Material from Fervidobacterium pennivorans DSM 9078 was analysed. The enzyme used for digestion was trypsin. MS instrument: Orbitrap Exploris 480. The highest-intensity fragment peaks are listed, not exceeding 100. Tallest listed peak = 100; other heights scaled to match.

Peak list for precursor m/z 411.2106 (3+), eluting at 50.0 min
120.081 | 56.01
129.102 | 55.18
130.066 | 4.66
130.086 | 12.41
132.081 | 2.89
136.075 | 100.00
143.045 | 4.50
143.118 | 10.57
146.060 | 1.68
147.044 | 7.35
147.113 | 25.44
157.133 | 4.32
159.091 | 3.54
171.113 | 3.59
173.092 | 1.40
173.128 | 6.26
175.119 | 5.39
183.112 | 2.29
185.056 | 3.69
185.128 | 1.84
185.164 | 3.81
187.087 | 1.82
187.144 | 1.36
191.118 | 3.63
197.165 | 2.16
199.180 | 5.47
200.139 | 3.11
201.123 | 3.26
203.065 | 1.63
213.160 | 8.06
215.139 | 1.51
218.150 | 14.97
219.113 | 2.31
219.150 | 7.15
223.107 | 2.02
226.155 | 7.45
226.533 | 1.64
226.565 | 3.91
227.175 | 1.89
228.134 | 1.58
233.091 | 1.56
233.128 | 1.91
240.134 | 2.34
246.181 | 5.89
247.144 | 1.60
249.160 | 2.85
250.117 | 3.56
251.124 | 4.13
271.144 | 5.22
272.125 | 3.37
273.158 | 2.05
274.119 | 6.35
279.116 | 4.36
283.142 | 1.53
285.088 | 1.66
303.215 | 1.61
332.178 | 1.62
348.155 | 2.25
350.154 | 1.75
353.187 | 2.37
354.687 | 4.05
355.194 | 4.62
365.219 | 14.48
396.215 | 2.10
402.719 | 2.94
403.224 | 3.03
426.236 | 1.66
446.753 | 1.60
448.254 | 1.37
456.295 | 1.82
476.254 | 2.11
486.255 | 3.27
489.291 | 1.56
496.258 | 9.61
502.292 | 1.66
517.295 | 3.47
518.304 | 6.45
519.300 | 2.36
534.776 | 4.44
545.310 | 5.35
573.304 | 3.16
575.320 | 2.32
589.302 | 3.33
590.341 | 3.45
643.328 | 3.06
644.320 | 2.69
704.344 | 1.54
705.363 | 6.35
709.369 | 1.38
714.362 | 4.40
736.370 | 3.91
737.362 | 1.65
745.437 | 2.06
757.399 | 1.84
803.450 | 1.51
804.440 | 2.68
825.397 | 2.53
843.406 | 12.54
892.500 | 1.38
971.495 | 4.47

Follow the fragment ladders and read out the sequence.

The neutral mass is 1230.610 Da for the 3+ precursor at m/z 411.2106.

Reading from the C-terminal end, the y series starts at water plus a proton (19.018):
y1 147.113: +128.095 = K
y2 218.150: +71.037 = A
y3 365.219: +147.069 = F
y4 496.258: +131.039 = M
y5 643.328: +147.070 = F
y6 714.362: +71.034 = A
y7 843.406: +129.044 = E
y8 971.495: +128.089 = K
MH+ - last y ion: 260.12 = a gap that may be L/I + M(+15.99), or P + Y (this step gives no order)

Here is the b series, read from the N-terminus and starting from a proton (1.007):
b? 589.302: +588.295 = a stretch that the mass alone does not identify
b? 736.370: +147.068 = F

Combined: (260.12 Da)KEAFMFAK. These steps give only the mass of each gap.

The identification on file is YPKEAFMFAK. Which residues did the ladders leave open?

- YP: calculated 260.116, observed 260.12
Total: 1230.611 Da calculated, 1230.610 Da from the precursor.

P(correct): 99%
Peak identities: [(120.081, "immonium F"), (129.102, "y1-H2O"), (130.086, "y1-NH3"), (136.075, "immonium Y"), (147.113, "y1"), (183.112, "y3²⁺"), (191.118, "AF-CO internal"), (200.139, "y2-H2O"), (201.123, "y2-NH3"), (218.150, "y2"), (219.113, "AF internal"), (226.155, "PK internal"), (233.128, "a2"), (251.124, "b4-NH3²⁺"), (279.116, "FM internal"), (348.155, "EAF internal"), (350.154, "AFM internal"), (365.219, "y3"), (426.236, "PKEA internal"), (486.255, "y8²⁺"), (496.258, "y4"), (534.776, "y9²⁺"), (573.304, "PKEAF internal"), (589.302, "b5"), (643.328, "y5"), (704.344, "PKEAFM internal"), (714.362, "y6"), (736.370, "b6"), (825.397, "y7-H2O"), (843.406, "y7"), (971.495, "y8")]